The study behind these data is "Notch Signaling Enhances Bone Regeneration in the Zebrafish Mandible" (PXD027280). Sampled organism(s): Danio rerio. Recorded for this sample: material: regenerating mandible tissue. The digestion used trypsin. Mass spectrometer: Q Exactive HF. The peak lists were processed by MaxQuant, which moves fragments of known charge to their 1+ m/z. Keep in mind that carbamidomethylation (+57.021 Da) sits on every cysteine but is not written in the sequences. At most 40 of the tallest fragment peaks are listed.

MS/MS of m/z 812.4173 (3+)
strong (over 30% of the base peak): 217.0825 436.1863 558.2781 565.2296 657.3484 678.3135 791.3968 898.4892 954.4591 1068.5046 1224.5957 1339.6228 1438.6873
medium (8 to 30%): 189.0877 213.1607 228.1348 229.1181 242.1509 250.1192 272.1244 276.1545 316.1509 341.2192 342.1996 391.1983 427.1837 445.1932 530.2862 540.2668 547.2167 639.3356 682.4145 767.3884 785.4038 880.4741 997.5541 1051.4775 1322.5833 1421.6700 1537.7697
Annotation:
276.1545,y2 +EK
436.1863,y3 +C
565.2296,y4 +E
678.3135,y5 +I
791.3968,y6 +L
954.4591,y7 +Y
1068.5046,y8 +N
1224.5957,y10 +GV
1339.6228,y11 +D
1438.6873,y12 +V
1537.7697,y13 +V
217.0825,b2 +SE
316.1509,b3 +V
445.1932,b4 +E
558.2781,b5 +L
657.3484,b6 +V
785.4038,b7 +Q
898.4892,b8 +L
997.5541,b9 +V
547.2167,y4-H2O
1051.4775,y8-NH3
1322.5833,y11-NH3
1421.6700,y12-NH3
427.1837,b4-H2O
540.2668,b5-H2O
639.3356,b6-H2O
767.3884,b7-H2O
880.4741,b8-H2O
189.0877,a2
530.2862,a5
213.1607,int. LV
228.1348,int. VQ
229.1181,int. EV
242.1509,int. QL
272.1244,int. VDG
341.2192,int. LVQ
391.1983,int. NYL
Best candidate: SEVELVQLVVDGVNYLIECEK
Est. probability: 99%
Bond coverage: 17 of 20 | Organism: Danio rerio